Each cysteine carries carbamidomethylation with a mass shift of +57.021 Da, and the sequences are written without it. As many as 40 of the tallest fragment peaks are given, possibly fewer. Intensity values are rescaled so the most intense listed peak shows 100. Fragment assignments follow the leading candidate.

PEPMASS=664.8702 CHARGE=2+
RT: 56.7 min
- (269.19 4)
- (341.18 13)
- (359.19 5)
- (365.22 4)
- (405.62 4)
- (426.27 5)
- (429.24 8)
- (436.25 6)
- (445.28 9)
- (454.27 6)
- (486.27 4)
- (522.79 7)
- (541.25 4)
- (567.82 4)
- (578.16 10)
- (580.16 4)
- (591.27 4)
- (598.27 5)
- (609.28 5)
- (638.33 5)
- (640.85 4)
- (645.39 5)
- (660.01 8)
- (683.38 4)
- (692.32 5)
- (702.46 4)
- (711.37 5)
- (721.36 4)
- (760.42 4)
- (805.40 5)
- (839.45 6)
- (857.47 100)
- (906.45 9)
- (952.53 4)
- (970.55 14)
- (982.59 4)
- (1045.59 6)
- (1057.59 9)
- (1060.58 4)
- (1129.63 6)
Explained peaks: 341.18 b(4)-H2O | 359.19 b(4) | 429.24 y(8)^2 | 445.28 y(4) | 454.27 b(5)-H2O | 645.39 y(6) | 760.42 y(7) | 839.45 y(8)-H2O | 857.47 y(8) | 952.53 y(9)-H2O | 970.55 y(9) | 1057.59 y(10)
Candidate sequences:
1. LSASLPDTVGQLK - 0.99
PTMs: none
Molecular formula: C58H101N15O20
Calculated monoisotopic mass: 1327.7347 Da
Mass error: -6.7 ppm
Explained intensity: 57%
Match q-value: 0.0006
Protein match: Ubiquitin domain-containing protein 1 (UBTD1, Q3ZBQ1)
Position in protein: 163-175
Species: Bos taurus
Measured neutral mass: 1327.726 Da
Residues whose order the peaks leave open: L1-A3, T8-V9, G10-K13

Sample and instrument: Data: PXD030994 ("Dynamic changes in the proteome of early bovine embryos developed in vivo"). Organism of origin: Bos taurus. Sample conditions: strain: Holstein (donor dams); material: pooled embryos; setting: developed in vivo; time: blastocyst. Digestion protease: trypsin. MS/MS acquired on timsTOF Pro.